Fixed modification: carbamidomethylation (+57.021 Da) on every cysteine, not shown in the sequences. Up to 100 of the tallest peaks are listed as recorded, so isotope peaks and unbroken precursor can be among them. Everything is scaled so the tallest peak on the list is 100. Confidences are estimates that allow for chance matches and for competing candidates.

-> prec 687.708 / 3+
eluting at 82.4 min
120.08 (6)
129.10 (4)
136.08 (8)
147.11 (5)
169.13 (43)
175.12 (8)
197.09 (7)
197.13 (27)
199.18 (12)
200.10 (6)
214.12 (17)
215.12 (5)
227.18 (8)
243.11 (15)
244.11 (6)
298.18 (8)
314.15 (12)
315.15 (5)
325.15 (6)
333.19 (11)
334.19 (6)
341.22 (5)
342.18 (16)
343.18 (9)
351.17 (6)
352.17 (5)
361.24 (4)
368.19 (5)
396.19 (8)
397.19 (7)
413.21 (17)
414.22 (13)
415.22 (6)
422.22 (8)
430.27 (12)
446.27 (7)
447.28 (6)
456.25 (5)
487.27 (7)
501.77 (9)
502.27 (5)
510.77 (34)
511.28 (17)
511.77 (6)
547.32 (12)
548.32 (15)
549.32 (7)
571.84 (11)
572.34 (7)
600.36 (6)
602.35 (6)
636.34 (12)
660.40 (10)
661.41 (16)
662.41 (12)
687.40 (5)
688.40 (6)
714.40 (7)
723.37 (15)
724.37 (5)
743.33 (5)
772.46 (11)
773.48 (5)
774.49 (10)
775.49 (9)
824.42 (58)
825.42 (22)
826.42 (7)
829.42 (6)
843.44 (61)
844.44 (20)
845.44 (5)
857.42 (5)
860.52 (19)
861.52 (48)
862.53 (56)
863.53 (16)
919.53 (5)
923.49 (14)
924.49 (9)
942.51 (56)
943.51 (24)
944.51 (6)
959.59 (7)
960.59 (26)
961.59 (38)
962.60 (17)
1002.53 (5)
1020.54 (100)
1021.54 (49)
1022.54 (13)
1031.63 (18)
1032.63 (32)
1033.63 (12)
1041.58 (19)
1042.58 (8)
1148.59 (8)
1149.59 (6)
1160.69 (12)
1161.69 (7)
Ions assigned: 129.10 [y1-H2O]; 147.11 [y1]; 298.18 [int(PVT)]; 361.24 [y3]; 413.21 [b7-H2O(2+)]; 422.22 [b7(2+)]; 487.27 [b3]; 501.77 [y10-H2O(2+)]; 502.27 [y10-H2O(2+)+i]; 510.77 [y10(2+)]; 511.28 [y10(2+)+i]; 511.77 [y10(2+)+2i]; 600.36 [b4]; 636.34 [y6]; 714.40 [b6]; 723.37 [y7]; 724.37 [y7+i]; 824.42 [y8]; 825.42 [y8+i]; 826.42 [y8+2i]; 843.44 [b7]; 844.44 [b7+i]; 845.44 [b7+2i]; 923.49 [y9]; 924.49 [y9+i]; 942.51 [b8]; 943.51 [b8+i]; 944.51 [b8+2i]; 1002.53 [y10-H2O]; 1020.54 [y10]; 1021.54 [y10+i]; 1022.54 [y10+2i]; 1041.58 [b9]; 1042.58 [b9+i]
Top hit: IK[+114.0429]MLGGEVVPVTSGSMTLK, firm, 99%
Calculated mass: 2060.1010 Da
Intensity explained: 45%
Bond coverage: 12 of 18
Protein: Tryptophan synthase (A0A0F7SQ36)
Residues: 419-437
Measured neutral mass: 2060.102 Da
Probably co-isolated: VNQAVSLLTIGTR (2+), giving 175.12 [y1]; 214.12 [b2]; 333.19 [y3]; 342.18 [b3]; 446.27 [y4]; 547.32 [y5]; 660.40 [y6]; 860.52 [y8]; 959.59 [y9]

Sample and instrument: Sampled organism(s): Phaffia rhodozyma. The protease here was trypsin. Instrument: Q Exactive HF-X, HCD.